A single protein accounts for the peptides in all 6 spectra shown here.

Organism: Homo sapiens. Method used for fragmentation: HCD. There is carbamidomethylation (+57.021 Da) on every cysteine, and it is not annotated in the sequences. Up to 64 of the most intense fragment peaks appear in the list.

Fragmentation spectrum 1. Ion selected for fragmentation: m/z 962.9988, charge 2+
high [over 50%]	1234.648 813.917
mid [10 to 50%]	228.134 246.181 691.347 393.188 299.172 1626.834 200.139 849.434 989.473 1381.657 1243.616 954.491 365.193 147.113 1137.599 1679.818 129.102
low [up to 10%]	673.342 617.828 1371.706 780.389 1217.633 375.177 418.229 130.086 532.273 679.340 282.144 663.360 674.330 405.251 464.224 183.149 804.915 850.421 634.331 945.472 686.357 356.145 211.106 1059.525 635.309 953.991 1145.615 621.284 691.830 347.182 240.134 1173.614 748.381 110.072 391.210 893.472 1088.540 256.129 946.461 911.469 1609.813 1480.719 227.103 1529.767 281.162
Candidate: NLAPGTHPPFLTFNGDVK, 0.99
Peak labels: 147.11 -> y1, 246.18 -> y2, 418.23 -> y4, 532.27 -> y5, 679.34 -> y6, 780.39 -> y7, 893.47 -> y8, 1137.60 -> y10, 1234.65 -> y11, 617.83 -> y11 2+, 1371.71 -> y12, 686.36 -> y12 2+, 1529.77 -> y14, 1626.83 -> y15, 813.92 -> y15 2+, 849.43 -> y16 2+, 228.13 -> b2, 299.17 -> b3, 691.35 -> b7, 1145.62 -> b11, 1679.82 -> b16, 129.10 -> y1-H2O, 130.09 -> y1-NH3, 1609.81 -> y15-NH3, 804.92 -> y15-H2O 2+, 211.11 -> b2-NH3, 281.16 -> b3-H2O, 282.14 -> b3-NH3, 673.34 -> b7-H2O, 674.33 -> b7-NH3, 200.14 -> a2, 663.36 -> a7, 953.99 -> precursor-H2O 2+, 954.49 -> precursor-NH3 2+, 256.13 -> int(PGT), 393.19 -> int(PGTH), 110.07 -> H immonium

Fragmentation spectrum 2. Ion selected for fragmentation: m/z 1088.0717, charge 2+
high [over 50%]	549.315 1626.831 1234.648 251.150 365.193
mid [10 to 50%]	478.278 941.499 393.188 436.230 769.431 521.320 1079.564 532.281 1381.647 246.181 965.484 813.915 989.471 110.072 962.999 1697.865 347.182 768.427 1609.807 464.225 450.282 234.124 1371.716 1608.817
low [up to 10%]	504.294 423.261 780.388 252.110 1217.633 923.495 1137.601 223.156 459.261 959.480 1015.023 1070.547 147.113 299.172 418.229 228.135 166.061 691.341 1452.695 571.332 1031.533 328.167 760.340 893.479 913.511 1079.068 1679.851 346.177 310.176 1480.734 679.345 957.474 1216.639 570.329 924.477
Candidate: LHNLAPGTHPPFLTFNGDVK, 0.99
Peak labels: 147.11 -> y1, 246.18 -> y2, 418.23 -> y4, 532.28 -> y5, 679.35 -> y6, 780.39 -> y7, 893.48 -> y8, 1137.60 -> y10, 1234.65 -> y11, 1371.72 -> y12, 1626.83 -> y15, 813.92 -> y15 2+, 1697.87 -> y16, 963.00 -> y18 2+, 1031.53 -> y19 2+, 251.15 -> b2, 365.19 -> b3, 478.28 -> b4, 549.32 -> b5, 941.50 -> b9, 965.48 -> b18 2+, 1015.02 -> b19 2+, 1216.64 -> y11-H2O, 1217.63 -> y11-NH3, 1608.82 -> y15-H2O, 1609.81 -> y15-NH3, 1679.85 -> y16-H2O, 347.18 -> b3-H2O, 923.50 -> b9-H2O, 924.48 -> b9-NH3, 223.16 -> a2, 450.28 -> a4, 521.32 -> a5, 1079.07 -> precursor-H2O 2+, 1079.56 -> precursor-NH3 2+, 228.14 -> int(NL), 252.11 -> int(HN), 299.17 -> int(NLA), 393.19 -> int(PGTH), 436.23 -> int(HNLA), 459.26 -> int(PFLT), 110.07 -> H immonium

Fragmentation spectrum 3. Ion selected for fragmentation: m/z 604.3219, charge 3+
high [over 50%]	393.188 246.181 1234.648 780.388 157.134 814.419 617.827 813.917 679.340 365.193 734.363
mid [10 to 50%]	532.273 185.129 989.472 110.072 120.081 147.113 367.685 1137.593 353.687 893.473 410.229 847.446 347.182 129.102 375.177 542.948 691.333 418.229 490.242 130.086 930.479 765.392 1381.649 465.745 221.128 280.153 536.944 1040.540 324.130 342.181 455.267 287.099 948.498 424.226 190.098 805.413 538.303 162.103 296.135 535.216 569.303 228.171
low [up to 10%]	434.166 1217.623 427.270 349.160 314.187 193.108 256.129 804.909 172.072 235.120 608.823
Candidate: LAPGTHPPFLTFNGDVK, 0.99
Peak labels: 147.11 -> y1, 246.18 -> y2, 418.23 -> y4, 532.27 -> y5, 679.34 -> y6, 780.39 -> y7, 893.47 -> y8, 1040.54 -> y9, 1137.59 -> y10, 569.30 -> y10 2+, 1234.65 -> y11, 617.83 -> y11 2+, 765.39 -> y14 2+, 813.92 -> y15 2+, 542.95 -> y15 3+, 185.13 -> b2, 129.10 -> y1-H2O, 130.09 -> y1-NH3, 228.17 -> y2-H2O, 1217.62 -> y11-NH3, 608.82 -> y11-H2O 2+, 804.91 -> y15-H2O 2+, 280.15 -> b6-H2O 2+, 157.13 -> a2, 172.07 -> int(NG), 235.12 -> int(HP), 256.13 -> int(PGT), 287.10 -> int(NGD), 296.14 -> int(GTH), 342.18 -> int(PPF), 393.19 -> int(PGTH), 434.17 -> int(FNGD), 455.27 -> int(PPFL), 490.24 -> int(PGTHP), 110.07 -> H immonium, 120.08 -> F immonium, 805.41 -> y15-H2O 2+ isotope, 814.42 -> y15 2+ isotope

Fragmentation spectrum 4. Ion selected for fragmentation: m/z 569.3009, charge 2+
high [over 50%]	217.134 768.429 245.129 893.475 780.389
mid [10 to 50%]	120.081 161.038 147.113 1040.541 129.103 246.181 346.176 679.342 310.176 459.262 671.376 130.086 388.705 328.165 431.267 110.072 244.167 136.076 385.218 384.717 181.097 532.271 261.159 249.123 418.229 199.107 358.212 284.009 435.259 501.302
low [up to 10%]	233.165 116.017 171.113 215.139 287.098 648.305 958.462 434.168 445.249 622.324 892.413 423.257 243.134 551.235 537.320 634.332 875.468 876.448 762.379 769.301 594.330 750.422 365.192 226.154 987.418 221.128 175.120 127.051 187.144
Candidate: PFLTFNGDVK, 0.99
Peak labels: 147.11 -> y1, 246.18 -> y2, 418.23 -> y4, 532.27 -> y5, 679.34 -> y6, 780.39 -> y7, 893.48 -> y8, 1040.54 -> y9, 245.13 -> b2, 358.21 -> b3, 459.26 -> b4, 892.41 -> b8, 129.10 -> y1-H2O, 130.09 -> y1-NH3, 762.38 -> y7-H2O, 875.47 -> y8-H2O, 876.45 -> y8-NH3, 217.13 -> a2, 431.27 -> a4, 187.14 -> int(LT-CO), 215.14 -> int(LT), 221.13 -> int(TF-CO), 233.17 -> int(FL-CO), 249.12 -> int(TF), 261.16 -> int(FL), 287.10 -> int(NGD), 434.17 -> int(FNGD), 120.08 -> F immonium

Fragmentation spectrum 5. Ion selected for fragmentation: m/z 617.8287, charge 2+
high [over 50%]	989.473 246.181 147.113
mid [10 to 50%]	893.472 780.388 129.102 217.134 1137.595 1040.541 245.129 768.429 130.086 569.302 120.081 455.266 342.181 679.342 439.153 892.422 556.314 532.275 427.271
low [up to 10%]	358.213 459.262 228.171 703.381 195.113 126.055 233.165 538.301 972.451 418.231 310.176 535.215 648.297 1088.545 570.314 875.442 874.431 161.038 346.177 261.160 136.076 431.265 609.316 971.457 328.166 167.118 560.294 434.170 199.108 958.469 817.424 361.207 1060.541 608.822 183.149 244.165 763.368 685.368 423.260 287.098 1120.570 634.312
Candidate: PPFLTFNGDVK, 0.99
Peak labels: 147.11 -> y1, 246.18 -> y2, 361.21 -> y3, 418.23 -> y4, 532.28 -> y5, 679.34 -> y6, 780.39 -> y7, 893.47 -> y8, 1040.54 -> y9, 1137.60 -> y10, 569.30 -> y10 2+, 195.11 -> b2, 342.18 -> b3, 455.27 -> b4, 556.31 -> b5, 703.38 -> b6, 817.42 -> b7, 989.47 -> b9, 1088.55 -> b10, 129.10 -> y1-H2O, 130.09 -> y1-NH3, 228.17 -> y2-H2O, 763.37 -> y7-NH3, 1120.57 -> y10-NH3, 560.29 -> y10-H2O 2+, 538.30 -> b5-H2O, 685.37 -> b6-H2O, 971.46 -> b9-H2O, 972.45 -> b9-NH3, 167.12 -> a2, 427.27 -> a4, 1060.54 -> a10, 608.82 -> precursor-H2O 2+, 609.32 -> precursor-NH3 2+, 217.13 -> int(PF-CO), 233.17 -> int(FL-CO), 245.13 -> int(PF), 261.16 -> int(FL), 287.10 -> int(NGD), 358.21 -> int(PFL), 434.17 -> int(FNGD), 459.26 -> int(PFLT), 120.08 -> F immonium

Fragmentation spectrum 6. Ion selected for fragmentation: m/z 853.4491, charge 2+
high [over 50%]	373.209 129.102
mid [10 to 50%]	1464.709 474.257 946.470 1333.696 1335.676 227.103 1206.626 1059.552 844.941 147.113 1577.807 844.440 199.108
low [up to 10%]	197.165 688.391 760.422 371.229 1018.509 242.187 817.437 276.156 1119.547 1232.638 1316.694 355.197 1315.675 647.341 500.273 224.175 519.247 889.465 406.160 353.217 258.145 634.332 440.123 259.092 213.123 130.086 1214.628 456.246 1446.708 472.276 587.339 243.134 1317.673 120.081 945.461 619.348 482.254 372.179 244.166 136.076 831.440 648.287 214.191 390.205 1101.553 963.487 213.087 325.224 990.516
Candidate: KIEEFLEETLTPEK, 0.99
Peak labels: 147.11 -> y1, 276.16 -> y2, 373.21 -> y3, 474.26 -> y4, 587.34 -> y5, 688.39 -> y6, 817.44 -> y7, 946.47 -> y8, 1059.55 -> y9, 1206.63 -> y10, 1335.68 -> y11, 1464.71 -> y12, 1577.81 -> y13, 242.19 -> b2, 371.23 -> b3, 500.27 -> b4, 647.34 -> b5, 760.42 -> b6, 889.47 -> b7, 1018.51 -> b8, 1119.55 -> b9, 1232.64 -> b10, 1333.70 -> b11, 129.10 -> y1-H2O, 130.09 -> y1-NH3, 258.15 -> y2-H2O, 355.20 -> y3-H2O, 456.25 -> y4-H2O, 1317.67 -> y11-H2O, 1446.71 -> y12-H2O, 224.18 -> b2-H2O, 353.22 -> b3-H2O, 482.25 -> b4-H2O, 1101.55 -> b9-H2O, 1214.63 -> b10-H2O, 1315.68 -> b11-H2O, 214.19 -> a2, 472.28 -> a4, 619.35 -> a5, 990.52 -> a8, 844.44 -> precursor-H2O 2+, 844.94 -> precursor-NH3 2+, 199.11 -> int(TP), 227.10 -> int(PE), 243.13 -> int(IE), 259.09 -> int(EE), 372.18 -> int(IEE), 390.21 -> int(EFL), 406.16 -> int(EEF), 519.25 -> int(IEEF), 120.08 -> F immonium

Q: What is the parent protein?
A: Chloride intracellular channel protein 5 (CLIC5, Q9NZA1).

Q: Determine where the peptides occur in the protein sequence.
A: LHNLAPGTHPPFLTFNGDVK (222-241), NLAPGTHPPFLTFNGDVK (224-241), LAPGTHPPFLTFNGDVK (225-241), PPFLTFNGDVK (231-241), PFLTFNGDVK (232-241), KIEEFLEETLTPEK (246-259).

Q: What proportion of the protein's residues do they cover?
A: 34 of 410 residues; coverage 8%.